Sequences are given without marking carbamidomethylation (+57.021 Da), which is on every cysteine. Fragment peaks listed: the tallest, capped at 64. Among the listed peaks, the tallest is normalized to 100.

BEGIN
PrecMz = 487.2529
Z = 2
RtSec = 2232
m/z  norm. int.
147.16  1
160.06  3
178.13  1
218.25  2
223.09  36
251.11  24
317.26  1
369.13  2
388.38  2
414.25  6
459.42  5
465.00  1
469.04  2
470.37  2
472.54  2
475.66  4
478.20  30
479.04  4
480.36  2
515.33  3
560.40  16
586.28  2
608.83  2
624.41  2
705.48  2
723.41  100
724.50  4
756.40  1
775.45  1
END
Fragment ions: 147.16 (y1), 218.25 (y2), 317.26 (y3), 459.42 (y5), 560.40 (y6), 723.41 (y7), 251.11 (b2), 414.25 (b3), 515.33 (b4), 586.28 (b5), 756.40 (b7), 705.48 (y7-H2O), 223.09 (a2), 478.20 (precursor-H2O 2+), 724.50 (y7 isotope)
Peptide call: SYYTAAVAK (high, 99%)
Formula: C45H68N10O14
Bonds covered: 7 of 8
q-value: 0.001
Order not shown by the fragments: S1-Y2

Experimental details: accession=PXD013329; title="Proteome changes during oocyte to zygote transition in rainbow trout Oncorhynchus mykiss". This one is from Oncorhynchus mykiss. Conditions of this sample: material: egg; extract: 1% SDS lysate, in-gel trypsin digest. Peptides were produced with trypsin as the protease. Recorded with CID fragmentation (instrument: LTQ Orbitrap Elite). Fragment masses are of low resolution, good to about 0.5 m/z.